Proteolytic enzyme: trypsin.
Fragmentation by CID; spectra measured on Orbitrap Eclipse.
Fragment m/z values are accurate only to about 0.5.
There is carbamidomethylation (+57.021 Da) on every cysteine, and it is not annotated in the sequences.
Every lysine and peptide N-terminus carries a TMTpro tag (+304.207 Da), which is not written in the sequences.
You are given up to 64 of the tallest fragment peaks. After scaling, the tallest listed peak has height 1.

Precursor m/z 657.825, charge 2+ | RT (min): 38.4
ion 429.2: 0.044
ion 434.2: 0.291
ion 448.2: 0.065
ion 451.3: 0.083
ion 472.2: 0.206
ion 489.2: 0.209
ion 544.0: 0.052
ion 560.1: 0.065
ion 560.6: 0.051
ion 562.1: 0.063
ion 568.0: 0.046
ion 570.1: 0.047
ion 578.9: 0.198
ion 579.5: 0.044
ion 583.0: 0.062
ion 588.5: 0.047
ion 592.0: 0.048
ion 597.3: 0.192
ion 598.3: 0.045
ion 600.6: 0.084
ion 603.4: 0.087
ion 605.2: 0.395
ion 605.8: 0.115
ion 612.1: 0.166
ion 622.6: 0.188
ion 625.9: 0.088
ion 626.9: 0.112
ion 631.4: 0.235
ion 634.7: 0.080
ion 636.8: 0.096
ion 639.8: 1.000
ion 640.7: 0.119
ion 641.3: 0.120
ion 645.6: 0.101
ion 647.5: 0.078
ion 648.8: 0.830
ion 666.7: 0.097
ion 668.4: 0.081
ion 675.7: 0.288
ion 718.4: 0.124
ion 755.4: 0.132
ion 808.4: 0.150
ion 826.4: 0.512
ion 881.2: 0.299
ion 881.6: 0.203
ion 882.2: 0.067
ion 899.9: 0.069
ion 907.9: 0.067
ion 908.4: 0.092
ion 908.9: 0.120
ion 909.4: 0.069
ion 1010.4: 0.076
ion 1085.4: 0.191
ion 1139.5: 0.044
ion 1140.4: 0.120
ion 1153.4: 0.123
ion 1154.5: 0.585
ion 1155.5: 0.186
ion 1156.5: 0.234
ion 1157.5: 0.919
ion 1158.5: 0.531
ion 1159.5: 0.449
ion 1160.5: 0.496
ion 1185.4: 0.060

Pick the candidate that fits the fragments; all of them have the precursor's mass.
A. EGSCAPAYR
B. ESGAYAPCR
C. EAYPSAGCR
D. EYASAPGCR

Option D. Matched b and y ion counts: 3 for A, 4 for B, 5 for C and 11 for D.

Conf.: high
Peak assignments:
b1	434.2
y4-17	472.2
y4	489.2
y5	560.1
b2	597.3
b2 isotope	598.3
precursor-18^2+	648.8
b3	668.4
y7	718.4
b4	755.4
b5-18	808.4
b5	826.4
b8	1140.4